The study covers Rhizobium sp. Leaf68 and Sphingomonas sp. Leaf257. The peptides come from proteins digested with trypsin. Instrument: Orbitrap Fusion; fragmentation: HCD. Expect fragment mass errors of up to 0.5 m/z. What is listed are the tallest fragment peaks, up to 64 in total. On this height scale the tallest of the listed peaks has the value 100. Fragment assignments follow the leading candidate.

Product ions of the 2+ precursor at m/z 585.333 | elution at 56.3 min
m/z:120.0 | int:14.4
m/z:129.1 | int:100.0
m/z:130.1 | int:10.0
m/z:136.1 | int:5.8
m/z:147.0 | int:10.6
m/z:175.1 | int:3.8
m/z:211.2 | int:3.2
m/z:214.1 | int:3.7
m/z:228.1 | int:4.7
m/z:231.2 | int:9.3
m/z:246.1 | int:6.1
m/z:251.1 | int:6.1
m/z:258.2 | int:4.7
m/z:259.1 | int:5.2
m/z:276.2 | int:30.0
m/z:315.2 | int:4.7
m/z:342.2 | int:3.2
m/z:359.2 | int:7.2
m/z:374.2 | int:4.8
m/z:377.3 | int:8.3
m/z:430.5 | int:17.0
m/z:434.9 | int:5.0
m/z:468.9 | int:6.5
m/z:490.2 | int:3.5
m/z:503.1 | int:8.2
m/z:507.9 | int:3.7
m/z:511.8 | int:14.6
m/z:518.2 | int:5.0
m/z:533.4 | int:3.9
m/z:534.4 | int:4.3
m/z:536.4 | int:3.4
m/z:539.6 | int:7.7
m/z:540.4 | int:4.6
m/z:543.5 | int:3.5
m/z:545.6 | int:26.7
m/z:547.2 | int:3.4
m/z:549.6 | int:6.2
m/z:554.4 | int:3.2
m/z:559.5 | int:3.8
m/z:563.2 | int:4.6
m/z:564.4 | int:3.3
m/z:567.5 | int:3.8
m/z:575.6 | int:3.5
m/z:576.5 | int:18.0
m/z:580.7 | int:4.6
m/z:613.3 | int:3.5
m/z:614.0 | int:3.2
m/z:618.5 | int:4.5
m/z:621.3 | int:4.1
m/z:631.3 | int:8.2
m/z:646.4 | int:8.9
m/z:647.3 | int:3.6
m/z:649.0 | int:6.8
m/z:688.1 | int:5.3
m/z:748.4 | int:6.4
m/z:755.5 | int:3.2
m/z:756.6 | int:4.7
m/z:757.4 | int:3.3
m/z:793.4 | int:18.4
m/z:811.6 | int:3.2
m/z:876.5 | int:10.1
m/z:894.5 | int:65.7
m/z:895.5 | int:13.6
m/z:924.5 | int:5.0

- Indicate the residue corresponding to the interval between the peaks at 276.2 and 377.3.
  The peaks are 101.1 apart, matching threonine (T) with residue mass 101.0.

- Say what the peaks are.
  147.0: y1
246.1: y2
430.5: y4
646.4: y6
793.4: y7
894.5: y8
511.8: y9++
276.2: b2
377.3: b3
924.5: b8
129.1: y1-H2O
228.1: y2-H2O
876.5: y8-H2O
258.2: b2-H2O
259.1: b2-NH3
576.5: parent-H2O++
647.3: y6 iso1
895.5: y8 iso1

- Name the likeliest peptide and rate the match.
  FKTFTDALVK
ID confidence: almost certain, 99%

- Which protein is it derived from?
  M13 family metallopeptidase (HKX05_06450, A0A7Y7QU61, Sphingomonas sanguinis), residues 554 to 563 (shared; other genes: 4).

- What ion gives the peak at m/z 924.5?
  At m/z 924.5: b8, corresponding to the first 8 residues (FKTFTDAL), charge 1+.